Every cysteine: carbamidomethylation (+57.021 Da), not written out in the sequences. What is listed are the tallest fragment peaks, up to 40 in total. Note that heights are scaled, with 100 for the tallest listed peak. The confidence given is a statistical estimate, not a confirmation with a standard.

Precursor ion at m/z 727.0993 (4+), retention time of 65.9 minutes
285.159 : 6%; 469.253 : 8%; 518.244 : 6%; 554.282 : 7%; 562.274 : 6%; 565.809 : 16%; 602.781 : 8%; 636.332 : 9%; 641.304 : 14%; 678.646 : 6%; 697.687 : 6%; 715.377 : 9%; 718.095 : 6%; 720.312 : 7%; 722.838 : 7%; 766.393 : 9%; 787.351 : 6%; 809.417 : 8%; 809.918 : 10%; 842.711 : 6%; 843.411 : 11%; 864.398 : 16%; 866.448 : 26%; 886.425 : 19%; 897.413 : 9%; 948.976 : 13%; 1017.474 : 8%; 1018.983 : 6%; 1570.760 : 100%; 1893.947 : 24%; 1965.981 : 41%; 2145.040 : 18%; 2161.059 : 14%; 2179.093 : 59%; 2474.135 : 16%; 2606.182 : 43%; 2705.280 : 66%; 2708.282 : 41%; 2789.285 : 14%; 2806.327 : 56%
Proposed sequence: VTVDDTNKNFSNPSDFNLQKGDFFR
Match confidence: 0.90
Theoretical neutral mass: 2904.3678 Da
Share of listed intensity explained: 51%
Organism: Flavobacterium johnsoniae
Order not shown by the fragments: D4-N7, K8-F10, P13-D15, F16-K20, G21-D22, F23-R25
Annotated peaks: 1570.760 is y13+ | 2705.280 is y23+ | 2806.327 is y24+ | 2606.182 is y22+ | 886.425 is y15++ | 2474.135 is y21-NH3+ | 2161.059 is y18+ | 641.304 is y5+ | 2789.285 is y24-NH3+ | 636.332 is y10++ | 602.781 is b11-NH3++ | 469.253 is y3+ | 554.282 is y9-NH3++ | 722.838 is precursor-NH3++++ | 562.274 is y14+++

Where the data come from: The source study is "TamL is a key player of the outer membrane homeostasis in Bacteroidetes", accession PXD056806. Sample source (organism): Flavobacterium johnsoniae. Conditions of this sample: medium: CYE medium. The digestion used trypsin. The mass spectrometer was timsTOF Pro.